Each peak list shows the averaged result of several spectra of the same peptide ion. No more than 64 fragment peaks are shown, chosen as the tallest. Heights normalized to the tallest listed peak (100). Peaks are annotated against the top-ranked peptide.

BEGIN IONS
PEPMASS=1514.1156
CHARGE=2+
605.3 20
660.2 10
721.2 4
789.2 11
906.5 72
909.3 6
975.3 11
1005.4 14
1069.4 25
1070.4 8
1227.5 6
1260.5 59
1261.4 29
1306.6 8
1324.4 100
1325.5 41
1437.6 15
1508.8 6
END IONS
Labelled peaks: [(605.3, "y5+"), (1069.4, "y9+"), (1227.5, "y11+"), (1324.4, "y12+"), (1437.6, "y13+"), (1508.8, "y14+"), (660.2, "b7+"), (789.2, "b8+"), (975.3, "b10+"), (1306.6, "y12-H2O+"), (1070.4, "y9+ M+1"), (1325.5, "y12+ M+1")]
Rank 1: DGAGTEEEADQNQSSALPSASM(ox)DDDSIDR (prob. 90%)
Elemental formula: C116H183N35O58S
Matched intensity: 59%

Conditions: Sample: Zea mays. Fragmented using HCD. Fragment m/z values are accurate only to about 0.5.